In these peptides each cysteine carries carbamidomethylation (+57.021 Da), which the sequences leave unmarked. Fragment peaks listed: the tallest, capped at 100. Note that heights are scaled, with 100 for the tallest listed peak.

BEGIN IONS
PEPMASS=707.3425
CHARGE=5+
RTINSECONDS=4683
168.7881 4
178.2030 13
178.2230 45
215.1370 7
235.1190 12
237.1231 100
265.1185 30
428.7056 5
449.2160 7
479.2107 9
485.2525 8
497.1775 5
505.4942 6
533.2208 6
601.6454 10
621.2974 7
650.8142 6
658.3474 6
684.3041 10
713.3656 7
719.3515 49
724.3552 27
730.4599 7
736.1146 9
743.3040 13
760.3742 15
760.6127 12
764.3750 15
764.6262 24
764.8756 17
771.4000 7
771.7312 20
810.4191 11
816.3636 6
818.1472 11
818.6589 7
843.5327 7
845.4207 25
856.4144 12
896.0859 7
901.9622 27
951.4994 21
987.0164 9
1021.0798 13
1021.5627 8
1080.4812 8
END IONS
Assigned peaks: 237.1231 is a2; 719.3515 is y6; 265.1185 is b2; 724.3552 is y12^2+; 901.9622 is y14^2+; 845.4207 is y13^2+; 951.4994 is y15^2+; 743.3040 is int(PHTYED); 235.1190 is int(PH); 856.4144 is y7; 601.6454 is y14^3+; 987.0164 is y16^2+; 479.2107 is b4; 485.2525 is y8^2+; 771.4000 is y19^3+; 449.2160 is int(VDPH); 816.3636 is b14^2+; 650.8142 is y11^2+; 658.3474 is y16^3+; 428.7056 is y7^2+
ID: TYVDPHTYEDPNQAVLK[GG]FTTEIHPSCVTR
Probability correct: 0.90
Runners-up: none found
Modifications: a diglycine remnant of ubiquitin on K17
Molecular formula: C155H234N42O51S
Calculated monoisotopic mass: 3531.6729 Da
Mass error: +0.9 ppm
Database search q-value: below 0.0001
Organism: Homo sapiens
Order not shown by the fragments: T1-Y2, V3-D4, P5-D10, P11-Q13, T19-E21, P24-R29

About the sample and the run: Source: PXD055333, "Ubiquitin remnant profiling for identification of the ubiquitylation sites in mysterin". Sample source (organism): Homo sapiens. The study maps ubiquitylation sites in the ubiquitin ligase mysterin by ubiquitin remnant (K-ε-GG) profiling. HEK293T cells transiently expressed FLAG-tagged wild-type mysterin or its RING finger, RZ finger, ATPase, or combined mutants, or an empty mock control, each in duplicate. Experimental condition: strain: HEK293T; material: cells; genotype: mysterin RING finger mutant (H4014N) overexpression; extract: K-ε-GG ubiquitin remnant peptide enrichment. The protease here was trypsin. Acquired on Orbitrap Fusion Lumos with HCD.